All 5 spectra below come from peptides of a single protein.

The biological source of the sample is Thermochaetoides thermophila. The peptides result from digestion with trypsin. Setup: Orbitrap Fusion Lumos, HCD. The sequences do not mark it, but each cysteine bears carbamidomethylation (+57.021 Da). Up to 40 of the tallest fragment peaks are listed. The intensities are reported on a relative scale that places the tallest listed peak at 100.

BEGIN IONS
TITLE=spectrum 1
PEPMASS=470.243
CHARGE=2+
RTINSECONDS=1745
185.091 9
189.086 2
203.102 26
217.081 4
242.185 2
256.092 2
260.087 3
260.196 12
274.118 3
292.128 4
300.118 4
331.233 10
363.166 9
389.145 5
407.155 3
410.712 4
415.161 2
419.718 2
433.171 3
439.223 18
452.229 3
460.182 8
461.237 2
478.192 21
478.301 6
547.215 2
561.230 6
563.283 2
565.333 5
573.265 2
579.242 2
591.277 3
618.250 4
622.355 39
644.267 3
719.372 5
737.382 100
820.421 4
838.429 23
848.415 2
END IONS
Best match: TTDGSFAIK - almost certain, 99%
Explained peaks: 260.196 = y2 +IK; 331.233 = y3 +A; 478.301 = y4 +F; 565.333 = y5 +S; 622.355 = y6 +G; 737.382 = y7 +D; 838.429 = y8 +T; 419.718 = y8^2; 203.102 = b2 +TT; 242.185 = y2-H2O; 719.372 = y7-H2O; 820.421 = y8-H2O; 410.712 = y8-H2O^2; 185.091 = b2-H2O; 300.118 = b3-H2O; 461.237 = prec-H2O^2; 189.086 = int TD-CO; 217.081 = int TD; 260.087 = int DGS; 274.118 = int GSF-H2O; 292.128 = int GSF; 363.166 = int GSFA; 407.155 = int DGSF

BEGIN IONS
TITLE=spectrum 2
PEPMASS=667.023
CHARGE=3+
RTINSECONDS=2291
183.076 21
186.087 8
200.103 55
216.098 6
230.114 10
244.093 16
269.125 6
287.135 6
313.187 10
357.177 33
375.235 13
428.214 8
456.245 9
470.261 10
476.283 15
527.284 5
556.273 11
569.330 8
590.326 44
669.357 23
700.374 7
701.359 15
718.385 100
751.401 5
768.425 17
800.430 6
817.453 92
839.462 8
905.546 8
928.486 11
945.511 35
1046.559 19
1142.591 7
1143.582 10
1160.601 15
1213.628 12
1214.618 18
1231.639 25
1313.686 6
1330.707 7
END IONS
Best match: AQLDQLVANTQVQNTSIR - almost certain, 99%
Explained peaks: 375.235 = y3 +SIR; 476.283 = y4 +T; 590.326 = y5 +N; 718.385 = y6 +Q; 817.453 = y7 +V; 945.511 = y8 +Q; 1046.559 = y9 +T; 1160.601 = y10 +N; 1231.639 = y11 +A; 1330.707 = y12 +V; 200.103 = b2 +AQ; 313.187 = b3 +L; 428.214 = b4 +D; 556.273 = b5 +Q; 669.357 = b6 +L; 768.425 = b7 +V; 839.462 = b8 +A; 700.374 = y6-H2O; 701.359 = y6-NH3; 800.430 = y7-NH3; 928.486 = y8-NH3; 1142.591 = y10-H2O; 1143.582 = y10-NH3; 1213.628 = y11-H2O; 1214.618 = y11-NH3; 1313.686 = y12-NH3; 183.076 = b2-NH3; 751.401 = b7-NH3; 186.087 = int AN; 216.098 = int NT; 230.114 = int TQ; 244.093 = int DQ; 269.125 = int ANT-H2O; 287.135 = int ANT; 357.177 = int QLD; 456.245 = int DQLV; 470.261 = int LDQL

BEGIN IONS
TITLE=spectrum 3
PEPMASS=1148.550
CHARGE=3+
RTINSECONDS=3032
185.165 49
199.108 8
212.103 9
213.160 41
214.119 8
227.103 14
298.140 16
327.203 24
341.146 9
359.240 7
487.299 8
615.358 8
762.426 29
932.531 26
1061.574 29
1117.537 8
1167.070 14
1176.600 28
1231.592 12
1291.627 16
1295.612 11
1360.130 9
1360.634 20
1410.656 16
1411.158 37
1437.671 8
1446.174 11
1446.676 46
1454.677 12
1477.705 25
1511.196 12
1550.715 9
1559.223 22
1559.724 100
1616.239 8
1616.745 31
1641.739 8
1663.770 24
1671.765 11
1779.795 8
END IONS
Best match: IVNPEATEEEVQRAVDADWDDEGIFQQALR - almost certain, 99%
Explained peaks: 359.240 = y3 +ALR; 487.299 = y4 +Q; 615.358 = y5 +Q; 762.426 = y6 +F; 932.531 = y8 +GI; 1061.574 = y9 +E; 1176.600 = y10 +D; 1291.627 = y11 +D; 1477.705 = y12 +W; 1663.770 = y14 +AD; 1295.612 = y22^2; 1360.130 = y23^2 +E; 1410.656 = y24^2 +T; 1446.174 = y25^2 +A; 1559.223 = y27^2 +PE; 1616.239 = y28^2 +N; 213.160 = b2 +IV; 327.203 = b3 +N; 1437.671 = y25-NH3^2; 1550.715 = y27-NH3^2; 185.165 = a2; 199.108 = int PE-CO; 212.103 = int NP; 214.119 = int VN; 227.103 = int PE; 298.140 = int PEA; 341.146 = int NPE; 1360.634 = y23^2 M+1; 1411.158 = y24^2 M+1

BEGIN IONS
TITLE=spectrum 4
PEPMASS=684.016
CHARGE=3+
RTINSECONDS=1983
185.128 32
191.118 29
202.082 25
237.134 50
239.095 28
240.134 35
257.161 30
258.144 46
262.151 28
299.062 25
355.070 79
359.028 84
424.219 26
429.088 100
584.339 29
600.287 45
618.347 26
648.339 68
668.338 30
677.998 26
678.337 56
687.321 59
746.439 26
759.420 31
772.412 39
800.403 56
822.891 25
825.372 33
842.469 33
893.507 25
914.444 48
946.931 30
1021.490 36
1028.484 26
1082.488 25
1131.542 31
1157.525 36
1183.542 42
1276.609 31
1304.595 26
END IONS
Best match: RQWESLNNEFKETIQK - almost certain, 99%
Explained peaks: 618.347 = y5; 746.439 = y6 +K; 893.507 = y7 +F; 600.287 = b4; 687.321 = b5 +S; 800.403 = b6 +L; 914.444 = b7 +N; 1028.484 = b8 +N; 1157.525 = b9 +E; 1304.595 = b10 +F; 257.161 = y2-H2O; 258.144 = y2-NH3; 822.891 = b13-H2O^2; 772.412 = a6; 1276.609 = a10; 678.337 = prec-NH3^3

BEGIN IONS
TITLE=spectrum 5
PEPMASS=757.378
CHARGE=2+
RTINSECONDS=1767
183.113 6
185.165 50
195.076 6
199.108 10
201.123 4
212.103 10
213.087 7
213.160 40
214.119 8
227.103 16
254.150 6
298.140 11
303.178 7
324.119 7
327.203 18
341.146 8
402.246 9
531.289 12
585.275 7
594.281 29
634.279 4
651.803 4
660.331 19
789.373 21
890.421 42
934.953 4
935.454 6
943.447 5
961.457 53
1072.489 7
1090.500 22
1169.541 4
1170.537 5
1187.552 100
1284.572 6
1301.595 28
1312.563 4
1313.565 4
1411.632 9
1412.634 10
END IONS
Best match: IVNPEATEEEVQR - almost certain, 99%
Explained peaks: 303.178 = y2 +QR; 402.246 = y3 +V; 531.289 = y4 +E; 660.331 = y5 +E; 789.373 = y6 +E; 890.421 = y7 +T; 961.457 = y8 +A; 1090.500 = y9 +E; 1187.552 = y10 +P; 594.281 = y10^2; 1301.595 = y11 +N; 213.160 = b2 +IV; 327.203 = b3 +N; 943.447 = y8-H2O; 1072.489 = y9-H2O; 1169.541 = y10-H2O; 1170.537 = y10-NH3; 585.275 = y10-H2O^2; 1284.572 = y11-NH3; 185.165 = a2; 199.108 = int PE-CO; 212.103 = int NP; 214.119 = int VN; 227.103 = int PE; 298.140 = int PEA; 341.146 = int NPE

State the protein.
t-SNARE coiled-coil homology domain-containing protein (CTHT_0062890, G0SE89, Chaetomium thermophilum).

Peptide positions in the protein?
AQLDQLVANTQVQNTSIR (129-146), TTDGSFAIK (159-167), RQWESLNNEFKETIQK (169-184), IVNPEATEEEVQR (206-218), IVNPEATEEEVQRAVDADWDDEGIFQQALR (206-235).

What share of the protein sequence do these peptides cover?
The sequence coverage is 73 of 349 residues, equal to 21%.